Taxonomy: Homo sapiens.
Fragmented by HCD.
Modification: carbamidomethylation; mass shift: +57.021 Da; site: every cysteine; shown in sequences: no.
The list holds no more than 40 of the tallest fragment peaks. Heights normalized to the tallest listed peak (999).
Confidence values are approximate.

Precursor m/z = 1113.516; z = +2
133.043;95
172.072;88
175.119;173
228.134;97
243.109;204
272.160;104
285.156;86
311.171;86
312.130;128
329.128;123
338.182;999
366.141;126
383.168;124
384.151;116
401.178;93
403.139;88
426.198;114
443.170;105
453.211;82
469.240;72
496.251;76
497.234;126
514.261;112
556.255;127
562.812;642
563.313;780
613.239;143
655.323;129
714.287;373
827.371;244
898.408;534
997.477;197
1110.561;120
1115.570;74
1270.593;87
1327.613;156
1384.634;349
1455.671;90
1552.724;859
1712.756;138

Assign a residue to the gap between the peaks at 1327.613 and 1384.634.
A difference of 57.021 is observed; it matches glycine (G), residue mass 57.021.

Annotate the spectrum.
- 175.119: y1 +R
- 338.182: y2 +Y
- 453.211: y3 +D
- 613.239: y4 +C
- 714.287: y5 +T
- 827.371: y6 +L
- 898.408: y7 +A
- 997.477: y8 +V
- 1110.561: y9 +L
- 1270.593: y10 +C
- 1327.613: y11 +G
- 1384.634: y12 +G
- 1455.671: y13 +A
- 1552.724: y14 +P
- 1712.756: y15 +C
- 272.160: b3 +SAI
- 514.261: b6 +NGA
- 426.198: b5-NH3
- 496.251: b6-H2O
- 497.234: b6-NH3
- 172.072: internal-NG
- 228.134: internal-IN
- 243.109: internal-NGA
- 285.156: internal-ING
- 329.128: internal-ACP
- 403.139: internal-NGAC
- 443.170: internal-PAGGC
- 556.255: internal-PAGGCL
- 133.043: C(cam) immonium

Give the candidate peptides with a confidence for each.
{"SAINGACPAGGCLVALTCDYR": 0.99}

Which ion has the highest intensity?
The ion y2 gives the peak at m/z 338.182; it corresponds to the last 2 residues (YR), charge 1+.

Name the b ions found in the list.
b3 and b6.